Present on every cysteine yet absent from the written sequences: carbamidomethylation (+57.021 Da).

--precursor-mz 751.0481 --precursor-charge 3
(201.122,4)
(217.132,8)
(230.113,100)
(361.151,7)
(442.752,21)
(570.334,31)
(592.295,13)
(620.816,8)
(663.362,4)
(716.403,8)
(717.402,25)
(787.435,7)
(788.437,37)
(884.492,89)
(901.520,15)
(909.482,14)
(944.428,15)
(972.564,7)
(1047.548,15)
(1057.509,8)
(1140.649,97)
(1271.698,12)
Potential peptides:
1) GATKEDVENLFYPASINNIR (strong)
Calculated monoisotopic mass: 2250.1281 Da
Precursor mass error: -2.5 ppm
Explained intensity: 49%
Identified fragments: {"y_6": 716.403, "y_7": 787.435, "y_8": 884.492, "y_8++": 442.752, "y_9": 1047.548, "b_3": 230.113, "b_9": 944.428, "b_10": 1057.509, "int SI": 201.122}

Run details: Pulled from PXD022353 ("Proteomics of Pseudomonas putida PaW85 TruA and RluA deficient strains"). The sample derives from Pseudomonas putida KT2440. Experimental condition: strain: PaW85 (KT2440 isogenic); material: whole cells; genotype: wild type; medium: M9 glucose + casamino acids; time: mid-log phase. Digest: trypsin. Instrument | LTQ Orbitrap XL.